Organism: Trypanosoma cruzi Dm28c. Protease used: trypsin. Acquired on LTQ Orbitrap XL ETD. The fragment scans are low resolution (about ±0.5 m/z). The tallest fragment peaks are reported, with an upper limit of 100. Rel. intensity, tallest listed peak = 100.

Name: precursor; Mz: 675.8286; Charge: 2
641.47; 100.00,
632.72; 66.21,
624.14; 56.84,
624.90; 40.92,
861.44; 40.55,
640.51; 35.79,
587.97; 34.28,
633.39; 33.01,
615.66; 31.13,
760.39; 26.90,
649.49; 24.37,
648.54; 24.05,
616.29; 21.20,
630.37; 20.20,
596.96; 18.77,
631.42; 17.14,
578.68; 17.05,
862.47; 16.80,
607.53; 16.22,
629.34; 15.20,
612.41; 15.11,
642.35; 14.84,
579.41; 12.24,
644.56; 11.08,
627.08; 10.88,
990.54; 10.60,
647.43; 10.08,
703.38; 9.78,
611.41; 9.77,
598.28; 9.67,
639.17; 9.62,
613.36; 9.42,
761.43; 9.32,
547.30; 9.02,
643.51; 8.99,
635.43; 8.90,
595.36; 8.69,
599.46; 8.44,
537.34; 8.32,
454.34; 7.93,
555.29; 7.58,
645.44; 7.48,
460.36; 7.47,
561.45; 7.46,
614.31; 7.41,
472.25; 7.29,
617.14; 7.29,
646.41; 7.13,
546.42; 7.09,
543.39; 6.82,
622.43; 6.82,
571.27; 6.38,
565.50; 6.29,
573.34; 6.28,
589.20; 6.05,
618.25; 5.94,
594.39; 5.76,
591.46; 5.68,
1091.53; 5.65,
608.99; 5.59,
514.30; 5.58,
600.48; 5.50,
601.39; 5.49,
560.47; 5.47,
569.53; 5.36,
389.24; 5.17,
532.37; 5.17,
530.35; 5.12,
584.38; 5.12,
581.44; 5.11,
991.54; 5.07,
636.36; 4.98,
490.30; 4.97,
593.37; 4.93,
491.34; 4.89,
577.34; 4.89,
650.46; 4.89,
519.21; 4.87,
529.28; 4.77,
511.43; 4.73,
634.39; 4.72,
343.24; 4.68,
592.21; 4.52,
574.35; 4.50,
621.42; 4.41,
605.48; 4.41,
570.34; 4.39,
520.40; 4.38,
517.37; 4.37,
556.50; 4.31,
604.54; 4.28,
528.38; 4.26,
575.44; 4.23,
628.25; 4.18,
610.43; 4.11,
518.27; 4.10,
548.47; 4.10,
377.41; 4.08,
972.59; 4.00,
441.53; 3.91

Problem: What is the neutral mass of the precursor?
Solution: 1349.643 Da, calculated as (m/z − 1.00728) × 2.

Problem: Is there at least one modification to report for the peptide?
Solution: No, there is none to report.

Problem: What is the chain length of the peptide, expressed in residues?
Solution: 13 residues long.

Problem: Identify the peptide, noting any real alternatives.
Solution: SATTETGDQATLR
Posterior probability: 0.99

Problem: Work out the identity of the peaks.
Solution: y3 at 389.24, y4 at 460.36, b5-H2O at 472.25, b5 at 490.30, y5-NH3 at 571.27, b6-H2O at 573.34, y11-H2O 2+ or y5 at 587.97, y11 2+ at 596.96, b7-H2O at 630.37, y12 2+ at 632.72, y6 at 703.38, y7 at 760.39, y7 isotope at 761.43, y8 at 861.44, y8 isotope at 862.47, y9 at 990.54, y9 isotope at 991.54, y10 at 1091.53